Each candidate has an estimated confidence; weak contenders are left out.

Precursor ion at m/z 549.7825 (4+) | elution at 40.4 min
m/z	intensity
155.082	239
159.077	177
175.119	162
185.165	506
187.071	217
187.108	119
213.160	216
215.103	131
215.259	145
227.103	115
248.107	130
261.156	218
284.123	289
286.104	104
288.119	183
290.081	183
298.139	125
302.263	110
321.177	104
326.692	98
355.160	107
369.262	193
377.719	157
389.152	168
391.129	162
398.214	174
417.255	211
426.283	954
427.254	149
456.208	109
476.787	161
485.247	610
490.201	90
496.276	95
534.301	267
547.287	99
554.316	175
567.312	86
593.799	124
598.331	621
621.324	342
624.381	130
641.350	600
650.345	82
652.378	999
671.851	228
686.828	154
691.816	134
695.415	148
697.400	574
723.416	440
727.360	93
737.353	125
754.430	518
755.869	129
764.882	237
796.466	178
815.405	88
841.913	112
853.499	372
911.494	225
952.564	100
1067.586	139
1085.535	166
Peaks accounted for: y3 +GGK at 261.156, y4 +H at 398.214, y5 +S at 485.247, y6 +I at 598.331, y7 +V at 697.400, y8 +V at 796.466, y9 +D at 911.494, y10 +C(+71.04) at 1085.535, y11^2+ +T at 593.799, y13^2+ +GE at 686.828, y14^2+ +T at 737.353, b3 +RIV at 369.262, b4 +G at 426.283, b6 +PE at 652.378, b6^2+ at 326.692, b7 +A at 723.416, y2-17 at 187.108, b11-18^2+ at 547.287, b13-18^2+ at 691.816, a6 at 624.381, a7 at 695.415, internal GP at 155.082, internal TG at 159.077, internal IV-28 at 185.165, internal GE at 187.071, internal IV at 213.160, internal DV at 215.103, internal PE at 227.103, internal GPE at 284.123, internal TGE at 288.119, internal C(+71.04)D at 290.081, internal PEA at 298.139, internal GPEA at 355.160, internal C(+71.04)DV at 389.152, internal TC(+71.04)D at 391.129, internal DVVI at 427.254, internal PEATG at 456.208
Peptide call: RIVGPEATGETC(+71.04)DVVISHGGK 0.90
PTMs: propionamide on C12
Formula: C92H154N28O32S
Theoretical neutral mass: 2195.1005 Da
Precursor error: +0.2 ppm
Explained intensity: 65%
Backbone bonds with an ion: 14 of 20
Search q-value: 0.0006
Organism: Ectocarpus siliculosus
Measured neutral mass: 2195.101 Da
Residues whose order the peaks leave open: R1-V3, P5-E6, G9-E10, G19-K21

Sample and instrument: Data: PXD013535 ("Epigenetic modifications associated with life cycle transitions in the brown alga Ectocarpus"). Organism(s): Ectocarpus siliculosus. The sample: strain: Ec32; material: histones from isolated nuclei; extract: acid-extracted histones, SDS-PAGE gel band, protease digest. The protein sample was treated with trypsin for digestion. Fragmentation by HCD; spectra measured on Q Exactive HF-X.